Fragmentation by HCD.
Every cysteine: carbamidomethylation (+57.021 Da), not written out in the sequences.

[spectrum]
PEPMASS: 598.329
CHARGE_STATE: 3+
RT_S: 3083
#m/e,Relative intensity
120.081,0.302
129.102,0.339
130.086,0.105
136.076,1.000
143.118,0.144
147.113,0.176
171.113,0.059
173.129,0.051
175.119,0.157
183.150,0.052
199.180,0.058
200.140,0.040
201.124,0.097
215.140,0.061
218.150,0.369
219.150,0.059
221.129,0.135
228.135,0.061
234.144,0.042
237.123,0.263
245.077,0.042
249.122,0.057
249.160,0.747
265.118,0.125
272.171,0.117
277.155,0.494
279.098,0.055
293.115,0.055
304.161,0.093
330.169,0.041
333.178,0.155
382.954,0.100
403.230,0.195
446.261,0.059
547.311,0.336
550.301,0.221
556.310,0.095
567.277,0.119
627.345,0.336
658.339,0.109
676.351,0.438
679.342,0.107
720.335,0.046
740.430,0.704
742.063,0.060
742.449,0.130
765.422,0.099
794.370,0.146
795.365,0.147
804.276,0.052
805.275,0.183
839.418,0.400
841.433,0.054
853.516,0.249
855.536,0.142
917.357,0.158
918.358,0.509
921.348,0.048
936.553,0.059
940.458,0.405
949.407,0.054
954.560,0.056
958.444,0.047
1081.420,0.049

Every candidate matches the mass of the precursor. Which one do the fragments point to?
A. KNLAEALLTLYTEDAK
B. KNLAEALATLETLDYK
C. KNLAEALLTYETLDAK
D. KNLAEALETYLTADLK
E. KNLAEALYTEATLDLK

Option C. Matches among the b and y ions: 10 for A, 4 for B, 13 for C, 6 for D and 4 for E.

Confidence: near certain, 99%
Peak annotations: 129.10 (y1-H2O) | 130.09 (y1-NH3) | 136.08 (immonium Y) | 147.11 (y1) | 200.14 (y2-H2O) | 201.12 (y2-NH3) | 215.14 (internal-LT) | 218.15 (y2) | 228.14 (internal-NL) | 237.12 (internal-TY-CO) | 265.12 (internal-TY) | 293.12 (internal-YE) | 330.17 (y6-NH3^2) | 333.18 (y3) | 446.26 (y4) | 547.31 (y5) | 556.31 (b5) | 627.35 (b6) | 658.34 (y6-H2O) | 676.35 (y6) | 740.43 (b7) | 839.42 (y7) | 853.52 (b8) | 936.55 (b9-H2O) | 940.46 (y8) | 954.56 (b9)